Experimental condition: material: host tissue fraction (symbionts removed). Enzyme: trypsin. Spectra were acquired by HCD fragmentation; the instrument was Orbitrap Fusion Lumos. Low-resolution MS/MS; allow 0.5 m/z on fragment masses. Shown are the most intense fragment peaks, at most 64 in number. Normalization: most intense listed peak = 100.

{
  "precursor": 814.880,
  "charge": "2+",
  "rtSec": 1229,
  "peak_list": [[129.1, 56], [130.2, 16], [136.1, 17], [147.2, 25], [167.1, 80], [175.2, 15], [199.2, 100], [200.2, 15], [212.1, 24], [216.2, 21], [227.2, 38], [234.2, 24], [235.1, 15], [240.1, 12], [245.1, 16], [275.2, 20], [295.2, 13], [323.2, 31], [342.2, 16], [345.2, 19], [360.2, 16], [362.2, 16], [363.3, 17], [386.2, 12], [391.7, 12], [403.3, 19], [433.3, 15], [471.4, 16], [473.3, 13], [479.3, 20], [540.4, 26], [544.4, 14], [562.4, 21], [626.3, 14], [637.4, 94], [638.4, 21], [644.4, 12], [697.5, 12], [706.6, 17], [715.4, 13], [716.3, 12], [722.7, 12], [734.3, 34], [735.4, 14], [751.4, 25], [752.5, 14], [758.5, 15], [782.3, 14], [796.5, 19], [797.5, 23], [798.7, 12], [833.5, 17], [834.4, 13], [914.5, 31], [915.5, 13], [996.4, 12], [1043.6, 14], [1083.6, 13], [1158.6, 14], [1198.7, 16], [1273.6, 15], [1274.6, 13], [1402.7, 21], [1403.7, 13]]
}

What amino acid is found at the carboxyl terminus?
Lysine [K].

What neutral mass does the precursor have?
Evaluating 2 × (m/z − 1.00728) gives 1627.745 Da.

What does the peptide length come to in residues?
Length: 14 residues.

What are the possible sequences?
1. LIEDDEYNPHQGAK, 0.99

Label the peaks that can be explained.
147.2 → y1
275.2 → y3
403.3 → y4
540.4 → y5
751.4 → y7
914.5 → y8
1043.6 → y9
1158.6 → y10
1273.6 → y11
1402.7 → y12
758.5 → y13(2+)
227.2 → b2
471.4 → b4
715.4 → b6
129.1 → y1-18
386.2 → y4-17
199.2 → a2
637.4 → y6 or y11(2+)
136.1 → immonium Y
752.5 → y7 iso1
915.5 → y8 iso1
1274.6 → y11 iso1
1403.7 → y12 iso1

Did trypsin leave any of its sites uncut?
None were missed.

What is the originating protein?
Tyrosine-protein kinase (A0A913YB25), residues 907 to 920.